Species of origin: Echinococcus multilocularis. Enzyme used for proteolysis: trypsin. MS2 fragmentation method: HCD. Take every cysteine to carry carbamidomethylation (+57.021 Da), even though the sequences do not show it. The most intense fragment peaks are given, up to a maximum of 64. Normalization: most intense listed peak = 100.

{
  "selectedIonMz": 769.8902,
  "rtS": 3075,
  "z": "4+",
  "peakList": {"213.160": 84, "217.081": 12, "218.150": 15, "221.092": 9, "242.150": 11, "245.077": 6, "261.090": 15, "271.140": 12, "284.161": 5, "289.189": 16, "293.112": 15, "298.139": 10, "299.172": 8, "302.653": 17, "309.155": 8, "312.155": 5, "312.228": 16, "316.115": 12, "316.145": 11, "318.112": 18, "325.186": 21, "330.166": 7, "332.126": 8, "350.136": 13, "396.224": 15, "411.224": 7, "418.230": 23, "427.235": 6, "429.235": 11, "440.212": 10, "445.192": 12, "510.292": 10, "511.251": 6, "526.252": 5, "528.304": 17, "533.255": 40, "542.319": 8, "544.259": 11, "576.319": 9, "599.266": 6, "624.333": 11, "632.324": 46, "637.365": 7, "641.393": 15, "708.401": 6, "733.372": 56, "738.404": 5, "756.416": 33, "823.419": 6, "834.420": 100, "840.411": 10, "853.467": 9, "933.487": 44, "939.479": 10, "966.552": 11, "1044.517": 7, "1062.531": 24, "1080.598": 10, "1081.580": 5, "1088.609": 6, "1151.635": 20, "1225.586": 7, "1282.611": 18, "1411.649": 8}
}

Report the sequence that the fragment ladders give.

At charge 4+, a precursor m/z of 769.8902 gives a neutral mass of 3075.532 Da.

Take water plus a proton (19.018) as the start and read the y series from the C-terminus:
y2 218.150: +199.132 = a gap that may be A + K (this step gives no order)
y3 289.189: +71.039 = A
y4 418.230: +129.041 = E
y5 533.255: +115.025 = D
y6 632.324: +99.069 = V
y7 733.372: +101.048 = T
y8 834.420: +101.048 = T
y9 933.487: +99.067 = V
y10 1062.531: +129.044 = E
y11 1225.586: +163.055 = Y
y12 1282.611: +57.025 = G
y13 1411.649: +129.038 = E
Between the last y ion and the whole peptide (MH+): 1664.89 = a stretch that the mass alone does not identify

Start at 1.007 (a proton) and follow the b series from the N-terminus:
b2 213.160: +212.153 = a gap that may be L/I + V (this step gives no order)
b3 312.228: +99.068 = V
b5 528.304: +216.076 = a gap that may be D + T, or E + S (this step gives no order)
b6 641.393: +113.089 = L/I
b7 756.416: +115.023 = D
b8 853.467: +97.051 = P
b9 966.552: +113.085 = L/I
b10 1080.598: +114.046 = N
b11 1151.635: +71.037 = A

From b 1151.635, y 1411.649 and the neutral mass: 514.26 = a stretch that the mass alone does not identify

Putting the steps together: <212.153>V<216.076>LDPLNA<514.26>EGYEVTTVDEA<199.132>. This is not a full sequence. L stands for leucine or isoleucine, which have the same mass.

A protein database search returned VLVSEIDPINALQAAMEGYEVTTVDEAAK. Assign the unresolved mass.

212.153 Da is VL, whose residues add up to 212.152.
216.076 Da is SE, whose residues add up to 216.075.
514.26 Da is LQAAM, whose residues add up to 514.257.
199.132 Da is AK, whose residues add up to 199.132.
Whole peptide: calculated 3075.532 Da, measured 3075.532.

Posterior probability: 99%
Explained peaks: 834.420 y8+; 213.160 b2+; 733.372 y7+; 632.324 y6+; 933.487 y9+; 533.255 y5+; 756.416 b7+; 1062.531 y10+; 418.230 y4+; 325.186 internal PIN; 1151.635 b11+; 318.112 internal MEG; 1282.611 y12+; 528.304 b5+; 289.189 y3+; 312.228 b3+; 261.090 internal ME; 396.224 internal PINA; 293.112 internal YE; 641.393 b6+; 218.150 y2+; 350.136 internal EGY; 271.140 internal QAA; 445.192 internal SEID; 217.081 internal SE; 316.115 internal DEA; 429.235 internal LVSE; 966.552 b9+; 242.150 internal LQ; 440.212 internal DPIN; 510.292 b5-H2O+; 1080.598 b10+; 853.467 b8+; 221.092 internal GY; 1411.649 y13+; 299.172 internal INA; 332.126 internal AME; 637.365 internal PINALQ; 330.166 internal SEI; 1225.586 y11+; 1044.517 y10-H2O+; 245.077 internal DE; 738.404 b7-H2O+; 312.155 internal SEI-H2O